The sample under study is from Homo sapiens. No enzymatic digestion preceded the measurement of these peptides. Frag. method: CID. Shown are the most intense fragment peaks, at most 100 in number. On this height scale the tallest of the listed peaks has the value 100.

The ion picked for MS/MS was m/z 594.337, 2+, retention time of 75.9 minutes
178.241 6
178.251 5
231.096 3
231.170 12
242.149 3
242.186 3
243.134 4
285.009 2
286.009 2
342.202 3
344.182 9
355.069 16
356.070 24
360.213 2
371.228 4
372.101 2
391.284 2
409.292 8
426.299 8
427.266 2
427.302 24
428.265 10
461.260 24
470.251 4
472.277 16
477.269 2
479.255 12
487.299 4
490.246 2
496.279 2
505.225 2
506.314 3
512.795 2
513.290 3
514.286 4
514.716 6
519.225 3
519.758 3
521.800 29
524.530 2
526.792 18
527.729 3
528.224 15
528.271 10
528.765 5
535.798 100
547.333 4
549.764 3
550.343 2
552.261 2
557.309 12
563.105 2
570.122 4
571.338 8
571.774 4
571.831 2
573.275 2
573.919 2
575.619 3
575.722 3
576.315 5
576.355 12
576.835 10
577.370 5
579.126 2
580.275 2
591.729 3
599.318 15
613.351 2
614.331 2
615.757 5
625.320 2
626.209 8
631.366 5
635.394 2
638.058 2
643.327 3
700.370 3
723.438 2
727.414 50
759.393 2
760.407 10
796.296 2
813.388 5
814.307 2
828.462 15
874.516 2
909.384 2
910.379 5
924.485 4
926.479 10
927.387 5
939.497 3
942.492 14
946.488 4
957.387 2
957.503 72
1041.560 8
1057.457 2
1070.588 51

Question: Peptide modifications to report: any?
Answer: Negative.

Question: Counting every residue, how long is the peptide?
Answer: The peptide has 10 residues.

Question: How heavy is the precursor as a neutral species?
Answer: The calculation (m/z − 1.00728) × 2 returns 1186.659 Da.

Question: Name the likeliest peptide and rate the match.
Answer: KLWEGLTELV
Estimated confidence: 99%

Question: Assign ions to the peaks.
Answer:
ion	m/z
int TE	231.096
y2	231.170
b2	242.186
int EL	243.134
y3-H2O	342.202
int LTE	344.182
y3	360.213
b3	428.265
y4	461.260
b8-H2O++	470.251
b8++	479.255
b9-H2O++	526.792
b9++	535.798
b4	557.309
y6-H2O	613.351
b5	614.331
y6	631.366
b6	727.414
y7	760.407
b7	828.462
b8-H2O	939.497
y8	946.488
b8	957.503
y9-H2O	1041.560
b9	1070.588

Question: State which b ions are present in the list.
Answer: b2, b3, b4, b5, b6, b7, b8 and b9.

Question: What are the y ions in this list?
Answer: y2, y3, y4, y6, y7 and y8.

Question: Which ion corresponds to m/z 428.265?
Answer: The peak at m/z 428.265 comes from b3, that is, the first 3 residues (KLW), charge 1+.